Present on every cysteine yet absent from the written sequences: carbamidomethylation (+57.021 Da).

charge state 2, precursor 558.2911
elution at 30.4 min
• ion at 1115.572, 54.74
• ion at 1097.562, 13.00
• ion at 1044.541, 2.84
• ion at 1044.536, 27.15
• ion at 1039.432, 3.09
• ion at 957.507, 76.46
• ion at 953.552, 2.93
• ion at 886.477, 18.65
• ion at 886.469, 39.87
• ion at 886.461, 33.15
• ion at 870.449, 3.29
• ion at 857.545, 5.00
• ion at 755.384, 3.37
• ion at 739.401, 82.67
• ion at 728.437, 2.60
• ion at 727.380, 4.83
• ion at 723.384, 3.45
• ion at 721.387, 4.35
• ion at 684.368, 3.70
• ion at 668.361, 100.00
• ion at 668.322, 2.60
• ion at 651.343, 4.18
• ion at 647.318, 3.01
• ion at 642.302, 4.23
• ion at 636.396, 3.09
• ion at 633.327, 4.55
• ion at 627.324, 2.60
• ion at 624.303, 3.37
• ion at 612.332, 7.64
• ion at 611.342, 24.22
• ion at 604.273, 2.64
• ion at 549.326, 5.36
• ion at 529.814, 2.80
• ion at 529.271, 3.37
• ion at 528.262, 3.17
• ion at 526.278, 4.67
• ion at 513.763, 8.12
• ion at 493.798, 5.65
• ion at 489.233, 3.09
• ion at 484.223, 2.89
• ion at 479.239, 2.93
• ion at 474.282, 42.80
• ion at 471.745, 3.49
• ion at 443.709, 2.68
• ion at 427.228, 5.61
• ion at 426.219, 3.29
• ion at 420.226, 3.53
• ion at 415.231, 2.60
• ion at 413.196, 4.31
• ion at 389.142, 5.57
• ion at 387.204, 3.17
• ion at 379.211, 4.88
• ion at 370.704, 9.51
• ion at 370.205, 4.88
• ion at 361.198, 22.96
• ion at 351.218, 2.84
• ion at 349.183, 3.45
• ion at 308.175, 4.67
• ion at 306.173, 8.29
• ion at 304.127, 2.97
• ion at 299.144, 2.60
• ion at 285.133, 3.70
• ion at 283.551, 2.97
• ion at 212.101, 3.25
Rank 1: ASAFAGHLWR, 99%
Mods: none
Precursor mass error: +0.4 ppm
Explained intensity: 69%
Backbone bonds with an ion: 8 of 9
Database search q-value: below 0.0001
From protein: CHASE2 membrane receptor (CCNA_00635, A0A0H3C5X1)
Neutral mass: 1114.568 Da
Annotated peaks: b3-H2O at 212.101; int(GHL) at 308.175; y2 at 361.198; y6^2+ at 370.205; int(AGHL) at 379.211; int(FAGH) at 413.196; y3 at 474.282; y9-H2O^2+ at 513.763; y4 at 611.342; b7 at 642.302; y5-NH3 at 651.343; y5 at 668.361; y6 at 739.401; b8 at 755.384; y7 at 886.469; y8 at 957.507; y9 at 1044.536; precursor at 1115.572

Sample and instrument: Species sampled: Caulobacter vibrioides NA1000. Recorded for this sample: strain: NA1000; material: whole cells. Cleavage enzyme: trypsin. The measurements were made on timsTOF Pro.